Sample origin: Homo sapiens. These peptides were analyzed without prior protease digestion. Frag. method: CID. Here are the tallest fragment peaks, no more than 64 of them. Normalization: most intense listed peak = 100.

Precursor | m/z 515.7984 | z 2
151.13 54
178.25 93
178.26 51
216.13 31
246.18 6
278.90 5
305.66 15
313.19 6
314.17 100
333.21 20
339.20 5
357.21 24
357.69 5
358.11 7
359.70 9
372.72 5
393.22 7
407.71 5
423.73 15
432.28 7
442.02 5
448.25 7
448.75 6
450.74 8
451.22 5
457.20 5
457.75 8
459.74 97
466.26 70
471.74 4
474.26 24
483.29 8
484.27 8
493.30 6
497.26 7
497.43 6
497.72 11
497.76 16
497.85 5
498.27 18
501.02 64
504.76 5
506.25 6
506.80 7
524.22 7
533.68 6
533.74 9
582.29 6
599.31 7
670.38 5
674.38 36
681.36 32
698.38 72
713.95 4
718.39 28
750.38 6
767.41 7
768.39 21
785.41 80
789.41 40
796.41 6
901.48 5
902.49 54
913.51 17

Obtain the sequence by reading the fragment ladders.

The precursor's neutral mass is 1029.582 Da, given m/z 515.7984 and charge 2+.

From a start of water plus a proton (19.018), the y ions read from the C-terminal end:
y2 246.18: +227.16 = possibly K + V (order not shown)
y3 333.21: +87.03 = S
y4 432.28: +99.07 = V
y6 674.38: +242.10 = possibly N + Q (order not shown)
y7 789.41: +115.03 = D
y8 902.49: +113.08 = L/I
Delta (MH+ - last y): 128.10 = K

From the N-terminus, the b series, with one proton (1.007) as its origin:
b? 357.21: +356.20 = a gap, left open
b? 599.31: +242.10 = possibly N + Q (order not shown)
b? 698.38: +99.07 = V
b? 785.41: +87.03 = S
b? 913.51: +128.10 = K
From the final b ion to the full peptide (MH+, water subtracted): 99.07 = V

The steps fix KLD[242.10]VSKV, where a mass stands for residues that they leave open. Read L as L or I.

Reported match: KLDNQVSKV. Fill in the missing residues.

242.10: NQ, 242.102 by calculation
Total: 1029.582 Da calculated, 1029.582 Da from the precursor.

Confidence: firm
Explained peaks: [(246.18, "y2"), (333.21, "y3"), (339.20, "b3-H2O"), (357.21, "b3"), (432.28, "y4"), (448.25, "b8-H2O 2+"), (448.75, "b8-NH3 2+"), (457.20, "DNQV internal"), (582.29, "b5-NH3"), (599.31, "b5"), (670.38, "a6"), (674.38, "y6"), (681.36, "b6-NH3"), (698.38, "b6"), (767.41, "b7-H2O"), (768.39, "b7-NH3"), (785.41, "b7"), (789.41, "y7"), (902.49, "y8"), (913.51, "b8")]